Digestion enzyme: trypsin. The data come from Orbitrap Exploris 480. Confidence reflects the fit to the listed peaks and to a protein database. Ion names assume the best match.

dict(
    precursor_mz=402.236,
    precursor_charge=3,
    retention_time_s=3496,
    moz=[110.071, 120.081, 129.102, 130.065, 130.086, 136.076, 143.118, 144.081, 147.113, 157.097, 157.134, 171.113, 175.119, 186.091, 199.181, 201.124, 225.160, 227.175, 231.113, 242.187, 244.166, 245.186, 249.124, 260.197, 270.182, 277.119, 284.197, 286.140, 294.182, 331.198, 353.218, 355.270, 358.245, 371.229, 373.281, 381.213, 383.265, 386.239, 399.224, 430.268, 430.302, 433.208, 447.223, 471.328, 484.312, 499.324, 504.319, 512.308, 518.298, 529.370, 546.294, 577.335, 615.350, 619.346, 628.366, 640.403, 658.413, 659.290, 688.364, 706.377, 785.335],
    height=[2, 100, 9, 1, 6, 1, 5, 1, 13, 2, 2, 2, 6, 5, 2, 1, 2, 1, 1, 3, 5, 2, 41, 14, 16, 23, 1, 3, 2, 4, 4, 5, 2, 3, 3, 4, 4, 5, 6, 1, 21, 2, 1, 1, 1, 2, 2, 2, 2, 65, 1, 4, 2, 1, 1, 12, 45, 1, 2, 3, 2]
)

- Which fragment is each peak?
  y1 147.113, y2 244.166, y3 331.198, y4 430.268, y5 577.335, y6 706.377, b4 386.239, b5 499.324, b6 628.366, y1-H2O 129.102, y1-NH3 130.086, y3-H2O^2+ 157.097, y6-H2O 688.364, a4 358.245, a5 471.328, int. GSIL 371.229, immonium F 120.081

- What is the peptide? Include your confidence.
  KGSILEFVSPK
Probability correct: 99%